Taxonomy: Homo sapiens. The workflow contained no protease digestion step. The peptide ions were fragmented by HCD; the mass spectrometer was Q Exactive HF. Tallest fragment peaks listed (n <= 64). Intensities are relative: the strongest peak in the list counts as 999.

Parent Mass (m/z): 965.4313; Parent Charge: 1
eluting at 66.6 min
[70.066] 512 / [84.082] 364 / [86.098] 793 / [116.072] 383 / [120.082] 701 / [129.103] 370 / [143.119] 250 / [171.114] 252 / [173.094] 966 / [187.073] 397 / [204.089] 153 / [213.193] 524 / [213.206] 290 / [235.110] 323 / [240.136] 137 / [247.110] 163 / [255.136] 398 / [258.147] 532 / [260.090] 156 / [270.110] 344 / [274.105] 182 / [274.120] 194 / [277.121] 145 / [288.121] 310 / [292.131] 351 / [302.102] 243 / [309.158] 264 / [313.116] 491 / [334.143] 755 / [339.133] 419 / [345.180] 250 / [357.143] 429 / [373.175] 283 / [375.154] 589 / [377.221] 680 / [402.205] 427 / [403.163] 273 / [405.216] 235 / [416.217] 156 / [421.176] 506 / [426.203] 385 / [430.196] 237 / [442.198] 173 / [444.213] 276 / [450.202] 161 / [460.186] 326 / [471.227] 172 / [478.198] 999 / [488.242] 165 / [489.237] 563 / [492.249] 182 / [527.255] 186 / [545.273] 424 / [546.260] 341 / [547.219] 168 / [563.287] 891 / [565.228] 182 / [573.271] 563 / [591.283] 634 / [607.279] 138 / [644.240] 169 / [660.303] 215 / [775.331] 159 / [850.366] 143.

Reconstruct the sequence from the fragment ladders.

The precursor is at m/z 965.4313, its charge is 1+, and its neutral mass is 964.424 Da.

y ladder from the C-terminus, baseline water + proton = 19.018:
y1 116.072: +97.054 = P
y2 173.094: +57.022 = G
y3 288.121: +115.027 = D
y4 375.154: +87.033 = S
y5 488.242: +113.088 = L/I
Gap between the last y ion and the whole peptide (MH+): 477.19 = a gap (residues unknown)

b ladder as read from the N-terminus, with a proton (1.007) as the base:
b? 187.073: +186.066 = possibly W, or A + D, or E + G
b? 334.143: +147.070 = F
b? 421.176: +87.033 = S
b? 478.198: +57.022 = G
b? 591.283: +113.085 = L/I
b? 850.366: +259.083 = possibly M + Q
Final b -> MH+ less water: 97.05 = P

Sequence with mass gaps: (186.066 Da)FSGLSDGP. Any L could be I.

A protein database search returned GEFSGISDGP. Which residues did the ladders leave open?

- GE: calculated 186.064, observed 186.066
The whole peptide comes to 964.414 Da, against 964.424 measured.

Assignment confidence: 99%
Labelled peaks: y1 (116.072), y2 (173.094), y3 (288.121), y4 (375.154), y5 (488.242), b2 (187.073), b3 (334.143), b4 (421.176), b5 (478.198), b6 (591.283), b9 (850.366), y3-18 (270.110), y4-18 (357.143), y6-18 (527.255), b5-18 (460.186), b6-18 (573.271), b7-18 (660.303), b8-18 (775.331), a5 (450.202), a6 (563.287), internal GI-28 (143.119), internal GI (171.114), internal FS (235.110), internal SGI-18 (240.136), internal SGI (258.147), internal SDG (260.090), internal FSG-18 (274.120), internal EF (277.121), internal FSG (292.131), internal SGIS (345.180), internal GISD (373.175), internal FSGI (405.216), imm P (70.066), imm L/I (86.098), imm F (120.082)